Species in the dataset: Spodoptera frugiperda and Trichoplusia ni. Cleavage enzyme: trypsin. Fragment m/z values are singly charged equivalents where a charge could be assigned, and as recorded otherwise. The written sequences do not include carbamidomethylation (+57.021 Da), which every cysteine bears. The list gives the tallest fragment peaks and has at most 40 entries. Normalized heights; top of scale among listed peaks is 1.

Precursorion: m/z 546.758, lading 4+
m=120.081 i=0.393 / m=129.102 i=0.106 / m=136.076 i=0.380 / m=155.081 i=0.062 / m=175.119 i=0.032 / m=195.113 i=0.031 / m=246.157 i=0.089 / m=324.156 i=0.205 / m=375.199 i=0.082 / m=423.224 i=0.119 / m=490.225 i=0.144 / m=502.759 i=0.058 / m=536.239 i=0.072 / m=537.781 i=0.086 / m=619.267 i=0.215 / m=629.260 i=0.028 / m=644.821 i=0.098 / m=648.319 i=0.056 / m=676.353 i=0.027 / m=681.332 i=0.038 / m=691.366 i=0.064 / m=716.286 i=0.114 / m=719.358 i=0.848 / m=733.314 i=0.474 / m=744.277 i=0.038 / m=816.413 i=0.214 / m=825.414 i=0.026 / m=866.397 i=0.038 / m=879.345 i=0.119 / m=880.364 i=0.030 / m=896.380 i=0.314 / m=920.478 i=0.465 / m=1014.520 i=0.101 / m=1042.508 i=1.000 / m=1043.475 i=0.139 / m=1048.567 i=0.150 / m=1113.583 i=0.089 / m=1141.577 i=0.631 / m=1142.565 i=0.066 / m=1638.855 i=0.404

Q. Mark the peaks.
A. 175.12 y1, 246.16 y2, 375.20 y3, 490.23 y4, 619.27 y5, 733.31 y6, 896.38 y7, 648.32 b5, 719.36 b6, 816.41 b7, 1042.51 b9, 1141.58 b10, 644.82 b11++, 716.29 y6-NH3, 879.35 y7-NH3, 691.37 a6, 1113.58 a10, 195.11 internal PP, 324.16 internal PPE, 423.22 internal PPEV, 120.08 imm F, 136.08 imm Y

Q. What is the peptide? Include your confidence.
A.
- RPEHQAPPEVFYNEDEAR - near certain, 99%

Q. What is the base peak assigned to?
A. The identity of the m/z 1042.508 peak is b9: the first 9 residues (RPEHQAPPE), charge 1+.

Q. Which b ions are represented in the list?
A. b5, b6, b7, b9, b10 and b11.

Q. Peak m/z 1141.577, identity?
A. The ion b10 accounts for m/z 1141.577: the first 10 residues (RPEHQAPPEV), charge 1+.